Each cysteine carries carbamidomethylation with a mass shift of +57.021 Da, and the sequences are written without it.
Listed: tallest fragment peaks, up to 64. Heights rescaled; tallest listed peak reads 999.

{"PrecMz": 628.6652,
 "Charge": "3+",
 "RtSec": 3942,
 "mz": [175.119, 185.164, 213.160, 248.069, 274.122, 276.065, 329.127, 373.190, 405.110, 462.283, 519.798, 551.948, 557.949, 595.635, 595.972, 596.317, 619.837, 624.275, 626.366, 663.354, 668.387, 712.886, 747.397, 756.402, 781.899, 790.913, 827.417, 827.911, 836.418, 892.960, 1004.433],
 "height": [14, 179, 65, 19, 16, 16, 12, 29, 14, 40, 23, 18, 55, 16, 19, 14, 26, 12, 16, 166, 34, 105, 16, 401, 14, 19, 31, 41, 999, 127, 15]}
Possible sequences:
1. VLCSVSAEDRVPPWLR 99%
Elemental formula: C83H134N24O24S
Precursor mass error: +0.8 ppm
Intensity explained: 93%
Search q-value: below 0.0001
Taxon: Ferrimicrobium acidiphilum
Measured neutral mass: 1882.974 Da
Assigned peaks:
175.119	y1
185.164	a2
213.160	b2
248.069	internal-CS
274.122	internal-LC
373.190	b3
462.283	y7++
519.798	y8++
557.949	y14+++
619.837	y10++
663.354	y11++
668.387	y5
712.886	y12++
747.397	y13-H2O++
756.402	y13++
827.417	y14-H2O++
827.911	y14-NH3++
836.418	y14++
892.960	y15++

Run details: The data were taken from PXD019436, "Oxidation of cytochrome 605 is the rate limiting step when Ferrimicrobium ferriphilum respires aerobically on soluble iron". Source organism: Ferrimicrobium acidiphilum DSM 19497. Conditions of this sample: strain: DSM 19497; material: cells. The digestion used trypsin. Measured on Orbitrap Fusion (HCD).